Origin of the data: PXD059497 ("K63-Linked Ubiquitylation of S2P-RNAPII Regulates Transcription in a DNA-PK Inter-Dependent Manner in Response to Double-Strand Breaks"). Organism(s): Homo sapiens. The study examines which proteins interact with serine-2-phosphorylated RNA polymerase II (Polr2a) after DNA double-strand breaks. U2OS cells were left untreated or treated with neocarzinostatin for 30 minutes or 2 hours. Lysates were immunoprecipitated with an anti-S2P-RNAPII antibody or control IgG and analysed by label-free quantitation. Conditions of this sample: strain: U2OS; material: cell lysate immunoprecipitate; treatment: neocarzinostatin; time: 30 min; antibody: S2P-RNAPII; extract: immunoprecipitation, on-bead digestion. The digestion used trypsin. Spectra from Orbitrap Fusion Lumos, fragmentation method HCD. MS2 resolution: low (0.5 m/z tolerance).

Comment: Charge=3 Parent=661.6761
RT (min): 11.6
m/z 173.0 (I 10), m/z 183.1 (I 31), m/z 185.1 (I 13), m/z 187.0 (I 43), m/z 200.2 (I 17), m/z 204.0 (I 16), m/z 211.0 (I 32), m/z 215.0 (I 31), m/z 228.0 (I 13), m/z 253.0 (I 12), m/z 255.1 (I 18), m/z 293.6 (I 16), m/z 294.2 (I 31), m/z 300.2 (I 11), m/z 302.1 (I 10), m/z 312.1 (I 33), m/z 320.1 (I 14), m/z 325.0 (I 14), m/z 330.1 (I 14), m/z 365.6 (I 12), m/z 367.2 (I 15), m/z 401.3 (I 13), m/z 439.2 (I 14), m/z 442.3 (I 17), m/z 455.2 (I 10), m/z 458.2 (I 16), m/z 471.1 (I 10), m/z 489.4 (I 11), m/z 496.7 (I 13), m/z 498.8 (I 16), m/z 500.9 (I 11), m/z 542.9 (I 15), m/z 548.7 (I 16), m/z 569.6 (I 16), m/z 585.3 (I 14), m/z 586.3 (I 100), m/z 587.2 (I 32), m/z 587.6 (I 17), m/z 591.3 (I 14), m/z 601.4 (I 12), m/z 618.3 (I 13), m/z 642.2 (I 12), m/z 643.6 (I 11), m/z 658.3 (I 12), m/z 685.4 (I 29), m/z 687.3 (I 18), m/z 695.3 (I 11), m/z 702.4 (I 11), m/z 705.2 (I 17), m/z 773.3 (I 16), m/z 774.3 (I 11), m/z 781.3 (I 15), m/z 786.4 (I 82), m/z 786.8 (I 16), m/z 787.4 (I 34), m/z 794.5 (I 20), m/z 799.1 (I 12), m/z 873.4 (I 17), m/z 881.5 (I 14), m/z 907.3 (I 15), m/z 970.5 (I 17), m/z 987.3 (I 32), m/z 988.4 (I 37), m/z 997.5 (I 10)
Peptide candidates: {"DVAKGSEGENPLTVPGREK": 0.99}
Modifications: none
Elemental formula: C83H139N25O31
Protein's organism: Homo sapiens
Fragment assignments: 187.0 (a2+), 215.0 (b2+), 294.2 (y5++), 471.1 (b5+ or y4-H2O+), 498.8 (y9++), 542.9 (b11++), 586.3 (y5+), 587.2 (y5+ 13C), 685.4 (y6+), 687.3 (b7+), 786.4 (y7+), 873.4 (b9+), 881.5 (y8-H2O+), 987.3 (b10+)